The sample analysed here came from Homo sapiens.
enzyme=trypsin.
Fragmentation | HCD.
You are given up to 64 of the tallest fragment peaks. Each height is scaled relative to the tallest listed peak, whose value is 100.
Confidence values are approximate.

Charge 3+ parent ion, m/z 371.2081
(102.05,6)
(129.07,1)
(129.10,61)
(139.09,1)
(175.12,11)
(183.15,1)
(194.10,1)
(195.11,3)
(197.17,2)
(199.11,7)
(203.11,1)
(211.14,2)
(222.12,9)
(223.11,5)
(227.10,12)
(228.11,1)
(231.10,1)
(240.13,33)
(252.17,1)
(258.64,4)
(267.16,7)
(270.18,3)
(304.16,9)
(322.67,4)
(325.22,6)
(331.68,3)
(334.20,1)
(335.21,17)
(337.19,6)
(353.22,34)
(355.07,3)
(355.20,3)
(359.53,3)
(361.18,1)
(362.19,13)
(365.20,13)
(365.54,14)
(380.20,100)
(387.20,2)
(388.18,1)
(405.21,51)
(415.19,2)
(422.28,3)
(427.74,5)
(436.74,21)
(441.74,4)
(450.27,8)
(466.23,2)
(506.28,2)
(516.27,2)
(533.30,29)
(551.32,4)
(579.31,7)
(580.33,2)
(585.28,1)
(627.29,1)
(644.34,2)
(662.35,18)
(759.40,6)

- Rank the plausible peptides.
  * [-17.0265]-QKLPEKTER, 0.99

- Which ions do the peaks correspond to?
  imm(E) at 102.05, y1 at 175.12, int. LP-CO at 183.15, y3-H2O++ at 194.10, int. PE-CO at 199.11, y3++ at 203.11, int. LP at 211.14, b2-H2O at 222.12, b2-NH3 at 223.11, int. PE at 227.10, int. TE at 231.10, b2 at 240.13, y4-NH3++ at 258.64, y4++ at 267.16, y2 at 304.16, y5-H2O++ at 322.67, a3 at 325.22, y5++ at 331.68, y8+++ at 334.20, b3-H2O at 335.21, int. PEK-H2O at 337.19, b3 at 353.22, int. PEK at 355.20, precursor-H2O+++ at 365.20, precursor-NH3+++ at 365.54, y6++ at 380.20, y3-H2O at 387.20, y3-NH3 at 388.18, y3 at 405.21, a4 at 422.28, y7-H2O++ at 427.74, y7++ at 436.74, b4 at 450.27, y4-NH3 at 516.27, y4 at 533.30, a5 at 551.32, b5 at 579.31, y5-H2O at 644.34, y5 at 662.35, y6 at 759.40